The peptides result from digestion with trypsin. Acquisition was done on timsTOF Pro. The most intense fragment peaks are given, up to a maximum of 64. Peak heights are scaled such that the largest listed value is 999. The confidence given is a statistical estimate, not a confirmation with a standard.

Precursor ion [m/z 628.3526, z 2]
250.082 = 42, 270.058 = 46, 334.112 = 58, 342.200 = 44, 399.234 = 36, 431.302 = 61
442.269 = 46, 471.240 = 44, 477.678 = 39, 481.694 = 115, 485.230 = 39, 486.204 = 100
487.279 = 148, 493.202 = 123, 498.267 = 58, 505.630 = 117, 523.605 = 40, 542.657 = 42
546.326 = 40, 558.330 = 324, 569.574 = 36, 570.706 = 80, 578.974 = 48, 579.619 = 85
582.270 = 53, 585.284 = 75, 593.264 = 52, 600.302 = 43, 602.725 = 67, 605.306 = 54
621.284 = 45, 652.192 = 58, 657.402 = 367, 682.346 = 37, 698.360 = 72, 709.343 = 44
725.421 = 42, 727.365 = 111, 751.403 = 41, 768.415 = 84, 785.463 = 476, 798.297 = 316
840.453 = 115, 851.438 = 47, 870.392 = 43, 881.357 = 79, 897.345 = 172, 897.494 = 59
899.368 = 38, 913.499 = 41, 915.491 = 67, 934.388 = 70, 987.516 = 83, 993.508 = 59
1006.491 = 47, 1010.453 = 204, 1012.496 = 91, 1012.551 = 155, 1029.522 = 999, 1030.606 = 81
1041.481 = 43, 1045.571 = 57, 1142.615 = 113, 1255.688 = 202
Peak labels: 558.33 y5 | 657.40 y6 | 785.46 y7 | 1029.52 y9 | 1142.62 y10 | 342.20 b3 | 471.24 b4 | 698.36 b6 | 840.45 b8 | 399.23 y3-NH3 | 897.49 y8-NH3 | 1012.50 y9-NH3 | 582.27 b5-NH3 | 751.40 b7-H2O | 1255.69 p
Putative IDs:
1. ILDEQVAALQR (99%)
Modifications: none
Elemental formula: C54H94N16O18
Monoisotopic mass: 1254.6932 Da
Precursor error: -2.0 ppm
Intensity explained: 45%
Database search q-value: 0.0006
Order taken from the database: L9-R11